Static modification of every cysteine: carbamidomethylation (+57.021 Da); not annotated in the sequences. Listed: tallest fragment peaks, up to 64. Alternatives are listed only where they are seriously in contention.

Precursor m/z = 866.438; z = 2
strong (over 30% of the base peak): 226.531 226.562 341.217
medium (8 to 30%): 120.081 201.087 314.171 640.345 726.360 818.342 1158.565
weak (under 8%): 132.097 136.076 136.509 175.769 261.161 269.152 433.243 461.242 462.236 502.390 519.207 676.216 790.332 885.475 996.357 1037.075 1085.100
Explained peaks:
  341.217 y3 +PPK
  640.345 y6 +PMA
  1158.565 y10
  201.087 b2 +AE
  314.171 b3 +L
  461.242 b4 +F
  433.243 a4
  519.207 internal PEEY
  120.081 immonium F
  136.076 immonium Y
Call: AELFLPEEYPMAPPK, probability 90%
Modified residues: none | Theoretical neutral mass: 1730.8589 Da | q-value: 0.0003 | Precursor neutral mass: 1730.861 Da

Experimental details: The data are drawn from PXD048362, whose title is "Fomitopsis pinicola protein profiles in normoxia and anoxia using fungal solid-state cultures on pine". Organism: Fomitopsis pinicola. The protease here was trypsin. MS/MS acquired on Orbitrap Exploris 480.